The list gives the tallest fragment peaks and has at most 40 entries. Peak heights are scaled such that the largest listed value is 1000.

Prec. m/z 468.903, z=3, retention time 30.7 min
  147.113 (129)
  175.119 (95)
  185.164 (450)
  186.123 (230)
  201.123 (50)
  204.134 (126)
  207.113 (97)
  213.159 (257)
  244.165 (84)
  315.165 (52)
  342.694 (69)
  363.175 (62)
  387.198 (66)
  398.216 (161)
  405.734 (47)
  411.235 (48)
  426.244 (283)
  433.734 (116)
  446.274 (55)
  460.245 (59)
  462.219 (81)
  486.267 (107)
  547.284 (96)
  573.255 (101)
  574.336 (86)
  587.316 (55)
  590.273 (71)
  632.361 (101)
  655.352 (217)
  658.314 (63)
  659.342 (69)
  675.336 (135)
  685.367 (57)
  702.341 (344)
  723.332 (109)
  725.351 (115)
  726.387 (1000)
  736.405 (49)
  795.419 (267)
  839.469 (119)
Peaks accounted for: 147.11 y1 +K, 204.13 y2 +G, 462.22 y4 +EE, 590.27 y5 +Q, 387.20 b3 +TRE, 486.27 b4 +V, 587.32 b5 +T, 702.34 b6 +D, 186.12 y2-H2O, 315.17 y3-H2O, 573.26 y5-NH3
Matches:
1) TREVTDLQEEGK 99%
Intensity explained: 24%
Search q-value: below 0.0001
From protein: Beta-parvin isoform X2 (Parvb, A0A9J7JBU9)
Location: 36-47
Measured neutral mass: 1403.687 Da
Order not fixed by the main ion series: T1-E3
Likely co-fragmented peptide: VLATQPGPR/2 at m/z 469.77, with 175.12 y1, 213.16 b2, 426.24 y4, 655.35 y6, 726.39 y7, 839.47 y8

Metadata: The biological material was derived from Cricetulus griseus. Sample conditions: strain: CHO-K1 (monoclonal antibody producing); material: cells; medium: SFM-II; treatment: temperature shift to 31 °C. Cleavage enzyme: trypsin. How were the spectra acquired? On Orbitrap Eclipse, using HCD.